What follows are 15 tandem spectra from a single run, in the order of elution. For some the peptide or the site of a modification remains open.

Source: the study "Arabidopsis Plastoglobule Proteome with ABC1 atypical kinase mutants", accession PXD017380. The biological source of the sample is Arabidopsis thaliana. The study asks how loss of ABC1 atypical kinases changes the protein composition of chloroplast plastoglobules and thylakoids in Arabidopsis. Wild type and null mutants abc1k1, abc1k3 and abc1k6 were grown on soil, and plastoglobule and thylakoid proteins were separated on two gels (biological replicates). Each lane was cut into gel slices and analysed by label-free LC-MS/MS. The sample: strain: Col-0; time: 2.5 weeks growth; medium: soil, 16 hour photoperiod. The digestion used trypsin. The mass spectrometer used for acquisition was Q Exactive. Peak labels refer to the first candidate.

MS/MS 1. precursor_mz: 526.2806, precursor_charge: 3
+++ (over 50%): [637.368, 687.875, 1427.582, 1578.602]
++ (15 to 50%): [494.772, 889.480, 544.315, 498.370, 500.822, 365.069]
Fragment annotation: 889.480 y7; 494.772 y8^2+; 544.315 y9^2+; 687.875 y12^2+
Rank 1: TTTDAVVE(me)QSVKER
Confidence: 15%
Close rivals: TTTDAVVEQSVKE(me)R 15%; TTTDAVVEQSVK(me)ER 10%; other 60%

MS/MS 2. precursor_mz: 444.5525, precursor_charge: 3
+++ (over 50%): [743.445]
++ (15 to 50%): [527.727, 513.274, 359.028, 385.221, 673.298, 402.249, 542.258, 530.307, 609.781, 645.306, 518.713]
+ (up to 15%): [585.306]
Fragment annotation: 402.249 y3; 530.307 y4; 609.781 y9^2+; 542.258 b4; 673.298 b5; 385.221 y3-NH3; 645.306 a5
Rank 1: IKFEMEQNLR, carrying an aluminium ion in place of three protons (+23.958 Da) at an undetermined site
Confidence: 90%
Close rivals: n/a

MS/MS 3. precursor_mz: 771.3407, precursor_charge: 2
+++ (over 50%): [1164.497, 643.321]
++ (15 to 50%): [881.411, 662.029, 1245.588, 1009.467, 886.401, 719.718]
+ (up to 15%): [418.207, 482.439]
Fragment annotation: 418.207 y3; 643.321 y5; 886.401 y7; 1164.497 y9
Rank 1: MFVDYNEPQQDR
Confidence: 85%
Close rivals: other 15%

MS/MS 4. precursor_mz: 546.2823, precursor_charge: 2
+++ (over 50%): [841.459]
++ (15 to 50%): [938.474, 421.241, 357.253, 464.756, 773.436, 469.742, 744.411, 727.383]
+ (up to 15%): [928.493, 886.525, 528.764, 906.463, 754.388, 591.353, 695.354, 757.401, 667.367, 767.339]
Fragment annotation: 357.253 y3; 591.353 y5; 744.411 y6; 841.459 y7; 421.241 y7^2+; 928.493 y8; 464.756 y8^2+; 727.383 y6-NH3; 695.354 PH(ox)FSPL internal
Rank 1: YSPH(ox)FSPLK
Confidence: 70%
Close rivals: other 30%

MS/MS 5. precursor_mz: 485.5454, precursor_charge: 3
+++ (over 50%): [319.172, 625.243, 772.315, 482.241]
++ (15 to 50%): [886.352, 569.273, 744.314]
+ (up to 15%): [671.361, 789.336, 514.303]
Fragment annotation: 319.172 y3; 482.241 y4; 569.273 y5; 625.243 b6; 772.315 b7; 886.352 b8; 744.314 a7
Rank 1: GVISEDFNSYGSR, carrying an aluminium ion in place of three protons (+23.958 Da) at an undetermined site
Confidence: 40%
Close rivals: other 60%

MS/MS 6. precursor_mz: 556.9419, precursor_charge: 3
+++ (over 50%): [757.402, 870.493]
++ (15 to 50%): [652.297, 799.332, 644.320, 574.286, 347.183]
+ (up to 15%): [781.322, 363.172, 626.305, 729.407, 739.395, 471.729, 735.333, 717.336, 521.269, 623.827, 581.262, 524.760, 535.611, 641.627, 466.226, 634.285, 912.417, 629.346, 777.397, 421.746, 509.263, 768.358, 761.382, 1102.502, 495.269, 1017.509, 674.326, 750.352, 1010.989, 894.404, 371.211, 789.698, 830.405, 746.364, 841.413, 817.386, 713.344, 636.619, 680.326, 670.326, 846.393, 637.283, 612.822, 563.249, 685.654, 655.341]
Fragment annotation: 466.226 y3; 581.262 y4; 652.297 y5; 799.332 y6; 912.417 y7; 363.172 b4; 644.320 b7; 757.402 b8; 870.493 b9; 1017.509 b10; 509.263 b10^2+; 563.249 y4-H2O; 634.285 y5-H2O; 735.333 y6-CH4SO; 781.322 y6-H2O; 894.404 y7-H2O; 713.344 y12-H2O^2+; 626.305 b7-H2O; 739.395 b8-H2O; 729.407 a8; 535.611 precursor-CH4SO^3+; 629.346 PHPPSL internal
Rank 1: GAPHPPSLLM(ox)ADTW(diox)K
Confidence: 85%
Close rivals: other 15%

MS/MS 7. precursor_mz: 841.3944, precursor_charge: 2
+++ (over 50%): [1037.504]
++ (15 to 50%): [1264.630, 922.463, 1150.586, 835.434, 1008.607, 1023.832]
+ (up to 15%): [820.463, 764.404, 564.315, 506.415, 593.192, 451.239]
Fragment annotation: 451.239 y3; 564.315 y4; 764.404 y6; 835.434 y7; 922.463 y8; 1037.504 y9; 1150.586 y10; 1264.630 y11
Rank 1: GSDSANLDSAAEIM(diox)IR
Confidence: 85%
Close rivals: other 15%

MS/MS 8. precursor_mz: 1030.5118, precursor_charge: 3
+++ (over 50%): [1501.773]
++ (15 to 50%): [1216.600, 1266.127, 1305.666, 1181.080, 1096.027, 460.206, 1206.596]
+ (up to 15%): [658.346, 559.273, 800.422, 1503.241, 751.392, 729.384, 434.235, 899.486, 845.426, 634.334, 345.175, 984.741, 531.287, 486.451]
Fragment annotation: none
Rank 1: not identified

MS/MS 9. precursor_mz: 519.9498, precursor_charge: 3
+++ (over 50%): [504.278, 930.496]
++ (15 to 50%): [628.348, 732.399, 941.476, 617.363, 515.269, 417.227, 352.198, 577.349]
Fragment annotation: 504.278 y4; 617.363 y5; 732.399 y6; 417.227 y7^2+; 930.496 y8; 515.269 b4; 628.348 b5; 941.476 b8; 352.198 TIH internal
Rank 1: YTIHLPTDISEIR
Confidence: 99%
Close rivals: n/a

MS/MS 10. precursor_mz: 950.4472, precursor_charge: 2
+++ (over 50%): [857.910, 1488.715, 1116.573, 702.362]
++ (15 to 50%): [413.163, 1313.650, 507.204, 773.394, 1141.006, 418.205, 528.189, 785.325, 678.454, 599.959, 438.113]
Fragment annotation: 418.205 y3; 702.362 y6; 773.394 y7; 1116.573 y10; 1488.715 y14; 857.910 y16^2+
Rank 1: ANPEADDATEIAGNIVYH
Confidence: 90%
Close rivals: n/a

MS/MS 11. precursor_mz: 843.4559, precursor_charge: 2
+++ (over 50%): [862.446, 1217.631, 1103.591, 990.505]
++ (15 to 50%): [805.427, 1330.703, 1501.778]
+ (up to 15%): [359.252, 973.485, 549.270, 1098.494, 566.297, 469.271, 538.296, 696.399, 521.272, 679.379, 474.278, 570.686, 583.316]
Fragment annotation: 805.427 y7; 862.446 y8; 990.505 y9; 1103.591 y10; 1217.631 y11; 1330.703 y12; 1501.778 y14; 469.271 b5; 583.316 b6; 696.399 b7; 973.485 y9-NH3; 566.297 b6-NH3; 679.379 b7-NH3
Rank 1: AIGNLNLQGPYADALR
Confidence: 90%
Close rivals: n/a

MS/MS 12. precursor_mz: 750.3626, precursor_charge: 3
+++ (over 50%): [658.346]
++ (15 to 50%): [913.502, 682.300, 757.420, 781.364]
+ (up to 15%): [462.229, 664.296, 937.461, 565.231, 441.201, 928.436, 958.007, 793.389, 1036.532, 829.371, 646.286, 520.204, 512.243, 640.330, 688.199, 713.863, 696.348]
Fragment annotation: 682.300 y6; 781.364 y7; 937.461 y9; 1036.532 y10; 793.389 y15^2+; 565.231 b5; 664.296 b6; 646.286 b6-H2O
Rank 1: TSDNFVYVASEVGVVPVDEAK plus an aluminium ion in place of three protons (+23.958 Da), site not determined
Confidence: 40%
Close rivals: other 60%

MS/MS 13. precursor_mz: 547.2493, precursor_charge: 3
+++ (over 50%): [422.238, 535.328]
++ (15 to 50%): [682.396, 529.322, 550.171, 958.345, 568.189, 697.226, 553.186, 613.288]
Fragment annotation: 422.238 y4; 535.328 y5; 682.396 y6; 613.288 y10^2+; 568.189 b5; 697.226 b6; 958.345 b8; 550.171 b5-H2O
Rank 1: EEVGEENFFLFGAK with an aluminium ion in place of three protons (+23.958 Da) (unlocalised)
Confidence: 40%
Close rivals: other 60%

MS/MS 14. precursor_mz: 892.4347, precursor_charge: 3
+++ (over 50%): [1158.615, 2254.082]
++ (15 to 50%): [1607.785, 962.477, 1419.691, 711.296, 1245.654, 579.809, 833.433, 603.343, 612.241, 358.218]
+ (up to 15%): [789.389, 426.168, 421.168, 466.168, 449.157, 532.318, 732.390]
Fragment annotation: 532.318 y5; 603.343 y6; 732.390 y7; 833.433 y8; 962.477 y9; 1158.615 y11; 579.809 y11^2+; 1245.654 y12; 1419.691 y14; 1607.785 y16; 612.241 b5; 711.296 b6; 426.168 DFY internal
Rank 1: GEDFYVPFLTSSSSPVETEAAQVSK
Confidence: 90%
Close rivals: n/a

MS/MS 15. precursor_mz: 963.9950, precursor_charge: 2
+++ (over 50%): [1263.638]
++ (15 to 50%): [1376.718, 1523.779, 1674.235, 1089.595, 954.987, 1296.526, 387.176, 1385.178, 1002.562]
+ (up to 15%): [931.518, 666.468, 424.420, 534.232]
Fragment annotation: 931.518 y8; 1002.562 y9; 1089.595 y10; 1263.638 y11; 1376.718 y12; 1523.779 y13; 534.232 b4-NH3; 954.987 precursor-H2O^2+
Rank 1: QQFFLC(pam)SASLQDIISR
Confidence: 40%
Close rivals: other 60%